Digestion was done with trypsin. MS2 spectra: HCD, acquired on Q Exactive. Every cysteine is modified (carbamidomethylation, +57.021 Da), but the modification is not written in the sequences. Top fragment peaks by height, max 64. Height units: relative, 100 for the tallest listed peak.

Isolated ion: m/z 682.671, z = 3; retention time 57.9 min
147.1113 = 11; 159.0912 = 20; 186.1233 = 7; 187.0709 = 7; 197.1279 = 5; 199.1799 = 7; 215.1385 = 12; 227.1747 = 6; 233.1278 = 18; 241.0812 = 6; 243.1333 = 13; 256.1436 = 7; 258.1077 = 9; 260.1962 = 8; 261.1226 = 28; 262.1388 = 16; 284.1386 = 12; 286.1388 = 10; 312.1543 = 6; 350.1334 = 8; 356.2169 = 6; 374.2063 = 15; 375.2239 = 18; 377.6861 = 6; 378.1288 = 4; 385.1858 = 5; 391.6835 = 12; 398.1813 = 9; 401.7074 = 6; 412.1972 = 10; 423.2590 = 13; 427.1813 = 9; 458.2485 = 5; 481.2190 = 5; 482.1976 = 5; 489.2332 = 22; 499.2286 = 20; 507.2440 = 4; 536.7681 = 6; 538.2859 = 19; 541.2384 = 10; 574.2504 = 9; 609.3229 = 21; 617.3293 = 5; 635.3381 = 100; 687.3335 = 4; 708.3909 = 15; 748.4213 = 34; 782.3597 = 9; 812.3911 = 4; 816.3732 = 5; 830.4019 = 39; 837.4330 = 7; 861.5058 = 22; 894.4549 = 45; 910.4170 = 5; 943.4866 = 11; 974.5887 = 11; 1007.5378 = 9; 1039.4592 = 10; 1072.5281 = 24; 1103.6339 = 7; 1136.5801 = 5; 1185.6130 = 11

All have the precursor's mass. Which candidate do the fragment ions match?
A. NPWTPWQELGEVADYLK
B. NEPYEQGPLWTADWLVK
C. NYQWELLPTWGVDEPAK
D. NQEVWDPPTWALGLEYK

Answer: A

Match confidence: 0.99
Matched peaks: 147.1113 [y(1)], 159.0912 [imm(W)], 260.1962 [y(2)], 286.1388 [int(GEV)], 350.1334 [int(ADY)], 385.1858 [int(PWT)], 398.1813 [b(3)], 412.1972 [int(PWQ)], 423.2590 [y(3)], 481.2190 [b(4)-H2O], 482.1976 [b(4)-NH3], 499.2286 [b(4)], 538.2859 [y(4)], 541.2384 [int(PWQE)], 609.3229 [y(5)], 708.3909 [y(6)], 782.3597 [b(6)], 837.4330 [y(7)], 894.4549 [y(8)], 910.4170 [b(7)], 1007.5378 [y(9)], 1039.4592 [b(8)], 1136.5801 [y(10)]